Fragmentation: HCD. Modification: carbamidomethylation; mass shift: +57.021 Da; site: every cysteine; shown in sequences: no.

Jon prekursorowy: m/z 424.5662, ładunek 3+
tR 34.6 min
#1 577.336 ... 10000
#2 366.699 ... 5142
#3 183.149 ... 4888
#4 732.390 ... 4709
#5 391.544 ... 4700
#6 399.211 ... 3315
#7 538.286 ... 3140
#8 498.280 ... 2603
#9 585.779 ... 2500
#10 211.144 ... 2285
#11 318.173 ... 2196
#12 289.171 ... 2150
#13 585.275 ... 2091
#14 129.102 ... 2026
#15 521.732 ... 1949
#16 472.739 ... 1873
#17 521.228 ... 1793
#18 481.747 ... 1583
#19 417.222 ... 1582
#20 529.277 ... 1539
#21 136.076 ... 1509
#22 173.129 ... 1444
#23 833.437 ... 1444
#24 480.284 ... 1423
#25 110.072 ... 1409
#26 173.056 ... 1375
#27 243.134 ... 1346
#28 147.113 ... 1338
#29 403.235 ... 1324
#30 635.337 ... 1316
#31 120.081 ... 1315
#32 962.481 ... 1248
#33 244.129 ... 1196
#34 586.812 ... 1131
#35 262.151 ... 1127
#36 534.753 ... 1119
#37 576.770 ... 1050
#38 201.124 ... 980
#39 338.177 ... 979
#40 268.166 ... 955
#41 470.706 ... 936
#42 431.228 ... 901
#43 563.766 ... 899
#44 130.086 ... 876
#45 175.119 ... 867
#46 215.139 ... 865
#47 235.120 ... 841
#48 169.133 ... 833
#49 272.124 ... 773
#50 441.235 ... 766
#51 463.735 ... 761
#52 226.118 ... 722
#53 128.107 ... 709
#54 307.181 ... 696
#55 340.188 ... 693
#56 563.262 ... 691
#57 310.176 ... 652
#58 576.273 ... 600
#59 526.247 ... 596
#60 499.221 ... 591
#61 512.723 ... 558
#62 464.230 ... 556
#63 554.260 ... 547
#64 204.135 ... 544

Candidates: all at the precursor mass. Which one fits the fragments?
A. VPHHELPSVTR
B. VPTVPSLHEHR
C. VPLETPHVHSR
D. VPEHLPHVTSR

Choice C (VPLETPHVHSR). b and y ions that find a matching peak: 3 for A, 3 for B, 14 for C and 4 for D.

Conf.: near certain
Assigned peaks: 175.119 y1, 262.151 y2, 399.211 y3, 498.280 y4, 635.337 y5, 318.173 y5²⁺, 732.390 y6, 366.699 y6²⁺, 833.437 y7, 417.222 y7²⁺, 962.481 y8, 481.747 y8²⁺, 538.286 y9²⁺, 586.812 y10²⁺, 391.544 y10³⁺, 472.739 y8-H2O²⁺, 529.277 y9-H2O²⁺, 169.133 a2, 340.188 internal PLE, 441.235 internal PLET, 110.072 imm(H)